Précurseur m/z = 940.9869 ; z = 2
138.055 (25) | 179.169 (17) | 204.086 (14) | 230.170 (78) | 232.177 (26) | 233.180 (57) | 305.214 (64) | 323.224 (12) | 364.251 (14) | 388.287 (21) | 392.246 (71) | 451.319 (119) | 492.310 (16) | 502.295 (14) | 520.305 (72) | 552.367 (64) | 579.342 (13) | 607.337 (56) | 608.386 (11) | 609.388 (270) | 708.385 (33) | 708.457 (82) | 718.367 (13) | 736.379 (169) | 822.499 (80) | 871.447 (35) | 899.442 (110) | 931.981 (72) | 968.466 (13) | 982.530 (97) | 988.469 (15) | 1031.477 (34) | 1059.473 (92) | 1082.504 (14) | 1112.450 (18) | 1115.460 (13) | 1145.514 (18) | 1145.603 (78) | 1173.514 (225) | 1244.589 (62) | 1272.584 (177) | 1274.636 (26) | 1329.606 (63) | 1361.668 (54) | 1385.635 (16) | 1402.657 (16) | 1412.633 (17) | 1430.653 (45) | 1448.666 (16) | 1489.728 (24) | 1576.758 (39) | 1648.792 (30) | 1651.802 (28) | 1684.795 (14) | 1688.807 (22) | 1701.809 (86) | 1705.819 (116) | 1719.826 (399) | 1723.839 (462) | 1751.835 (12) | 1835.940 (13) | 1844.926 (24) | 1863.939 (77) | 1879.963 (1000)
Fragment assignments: [(609.388, "y3"), (1173.514, "b7"), (1272.584, "b8"), (736.379, "b4"), (451.319, "y1"), (899.442, "b5"), (982.530, "y6"), (1059.473, "b6"), (708.457, "y4"), (822.499, "y5"), (1145.603, "y7"), (520.305, "b2"), (931.981, "parent-H2O++"), (392.246, "b1"), (552.367, "y2"), (305.214, "tag ion"), (1329.606, "b9"), (1244.589, "a8"), (607.337, "b3"), (1361.668, "y9"), (1430.653, "b10"), (871.447, "a5"), (1031.477, "a6"), (708.385, "a4"), (1274.636, "y8"), (1489.728, "y10"), (1145.514, "a7"), (1412.633, "b10-H2O"), (1402.657, "a10"), (492.310, "a2"), (502.295, "b2-H2O"), (364.251, "a1"), (579.342, "a3"), (718.367, "b4-H2O")]
Peptide matches: {"[+304.2071]-SQSEYC[+57.0215]NVGTK[+304.2071]": 0.99}
Modifications: a TMTpro tag on the N-terminus, carbamidomethylation on C6 and a TMTpro tag on K11
Chemical formula: C67[13C]14H131N17[15N]4O27S
Calculated mass: 1879.9595 Da
Cleavages seen: 10 of 10
Observed mass: 1879.959 Da

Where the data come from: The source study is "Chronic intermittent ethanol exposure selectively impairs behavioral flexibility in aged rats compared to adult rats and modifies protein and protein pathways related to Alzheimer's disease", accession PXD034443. The biological source of the sample is Rattus norvegicus. Recorded for this sample: material: hippocampus; time: aged (70 weeks old at start); tmt mix: ethanol gavage and water gavage rats; fraction: 23. Digestion of the proteins employed trypsin. Run on Q Exactive HF.